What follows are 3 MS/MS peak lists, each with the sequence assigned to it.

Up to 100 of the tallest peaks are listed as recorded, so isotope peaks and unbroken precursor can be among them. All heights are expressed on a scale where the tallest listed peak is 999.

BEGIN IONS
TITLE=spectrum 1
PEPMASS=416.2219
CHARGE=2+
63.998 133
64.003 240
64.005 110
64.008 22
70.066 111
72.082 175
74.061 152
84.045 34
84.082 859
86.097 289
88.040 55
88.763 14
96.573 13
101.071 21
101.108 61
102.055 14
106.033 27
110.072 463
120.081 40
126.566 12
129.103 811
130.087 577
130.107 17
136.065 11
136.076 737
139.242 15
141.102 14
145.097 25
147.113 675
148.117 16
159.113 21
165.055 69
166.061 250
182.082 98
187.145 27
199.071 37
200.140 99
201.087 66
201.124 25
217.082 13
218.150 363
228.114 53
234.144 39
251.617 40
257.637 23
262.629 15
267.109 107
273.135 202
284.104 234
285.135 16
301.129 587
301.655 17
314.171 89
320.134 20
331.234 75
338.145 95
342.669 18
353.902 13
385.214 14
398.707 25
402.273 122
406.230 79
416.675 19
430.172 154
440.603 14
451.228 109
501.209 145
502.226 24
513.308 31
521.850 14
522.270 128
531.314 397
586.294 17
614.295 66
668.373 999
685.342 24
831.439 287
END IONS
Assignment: YHEALAK - very strong, 99%
Explained peaks: 668.373: y6, 84.082: imm. K-NH3, 129.103: y1-H2O, 136.076: imm. Y, 147.113: y1, 301.129: b2, 130.087: y1-NH3, 110.072: imm. H, 531.314: y5, 218.150: y2, 86.097: imm. L/I, 831.439: precursor, 273.135: a2, 430.172: b3, 501.209: b4, 402.273: y4, 451.228: int. HEAL, 267.109: int. HE, 200.140: y2-H2O, 338.145: int. HEA, 314.171: int. EAL, 331.234: y3, 201.087: int. EA, 614.295: b5, 101.108: imm. K, 84.045: imm. E-H2O, 513.308: y5-H2O, 201.124: y2-NH3, 320.134: int. HEA-H2O, 130.107: y1-H2O isotope, 586.294: a5, 148.117: y1 isotope, 102.055: imm. E

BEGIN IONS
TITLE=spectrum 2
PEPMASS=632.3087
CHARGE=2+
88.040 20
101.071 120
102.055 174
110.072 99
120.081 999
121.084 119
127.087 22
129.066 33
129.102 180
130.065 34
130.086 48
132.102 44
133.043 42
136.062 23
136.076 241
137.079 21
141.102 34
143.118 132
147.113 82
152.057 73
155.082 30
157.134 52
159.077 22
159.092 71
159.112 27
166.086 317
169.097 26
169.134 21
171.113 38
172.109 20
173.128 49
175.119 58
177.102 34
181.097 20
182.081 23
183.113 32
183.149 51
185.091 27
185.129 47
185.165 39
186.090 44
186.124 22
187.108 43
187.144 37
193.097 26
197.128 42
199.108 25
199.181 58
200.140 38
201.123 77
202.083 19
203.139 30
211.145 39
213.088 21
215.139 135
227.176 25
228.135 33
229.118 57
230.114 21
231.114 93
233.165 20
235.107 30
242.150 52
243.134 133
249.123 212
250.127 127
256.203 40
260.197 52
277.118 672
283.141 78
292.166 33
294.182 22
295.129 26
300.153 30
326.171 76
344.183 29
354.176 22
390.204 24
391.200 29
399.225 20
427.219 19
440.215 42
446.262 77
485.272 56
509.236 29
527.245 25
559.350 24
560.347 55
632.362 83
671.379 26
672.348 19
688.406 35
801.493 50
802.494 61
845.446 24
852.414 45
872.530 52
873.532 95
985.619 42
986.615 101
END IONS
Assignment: EFDSPEIADLK - strong, 95%
Explained peaks: 120.081: imm. F, 277.118: b2, 249.123: a2, 129.102: y1-H2O, 102.055: a1, 121.084: imm. F isotope, 147.113: y1, 446.262: y4, 260.197: y2, 130.086: y1-NH3, 300.153: int. IAD, 559.350: y5, 88.040: imm. D, 427.219: int. SPEI

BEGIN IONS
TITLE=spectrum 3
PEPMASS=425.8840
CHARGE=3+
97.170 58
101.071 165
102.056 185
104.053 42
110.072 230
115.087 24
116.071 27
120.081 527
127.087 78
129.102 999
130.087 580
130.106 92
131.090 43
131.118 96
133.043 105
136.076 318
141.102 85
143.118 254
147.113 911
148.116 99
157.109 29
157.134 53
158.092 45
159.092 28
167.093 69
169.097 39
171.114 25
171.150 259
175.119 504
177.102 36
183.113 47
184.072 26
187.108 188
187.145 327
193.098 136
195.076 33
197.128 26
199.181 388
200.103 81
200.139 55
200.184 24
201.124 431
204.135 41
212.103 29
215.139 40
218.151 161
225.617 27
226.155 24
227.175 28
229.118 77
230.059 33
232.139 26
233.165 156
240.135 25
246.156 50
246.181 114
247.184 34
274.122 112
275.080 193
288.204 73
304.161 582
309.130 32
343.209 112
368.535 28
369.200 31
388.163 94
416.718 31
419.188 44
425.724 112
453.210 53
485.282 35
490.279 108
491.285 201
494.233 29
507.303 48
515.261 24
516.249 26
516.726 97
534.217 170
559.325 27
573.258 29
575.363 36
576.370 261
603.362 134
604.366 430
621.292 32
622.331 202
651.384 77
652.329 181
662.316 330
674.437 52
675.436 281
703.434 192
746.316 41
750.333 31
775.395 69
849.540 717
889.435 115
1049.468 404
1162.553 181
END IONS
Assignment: IIC(cam)NLKDDER - very strong, 99%
Explained peaks: 304.161: y2, 175.119: y1, 1049.468: y8, 199.181: a2, 662.316: y5, 102.056: imm. E, 1162.553: y9, 534.217: y4, 889.435: y7, 133.043: imm. C(cam), 516.726: y8-NH3 2+, 388.163: int. IC(cam)N, 775.395: y6, 158.092: y1-NH3, 419.188: y3, 157.109: y1-H2O, 227.175: b2, 200.184: a2 isotope

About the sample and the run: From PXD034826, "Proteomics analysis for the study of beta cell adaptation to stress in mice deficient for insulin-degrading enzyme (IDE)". The analysed material came from Mus musculus. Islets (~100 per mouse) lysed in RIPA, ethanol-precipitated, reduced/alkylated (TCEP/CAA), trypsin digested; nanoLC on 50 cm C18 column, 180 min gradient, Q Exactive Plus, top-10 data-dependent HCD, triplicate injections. Proteolysis was carried out with trypsin. Multiply charged fragments may be listed at their singly charged m/z, since the data were charge-deconvoluted.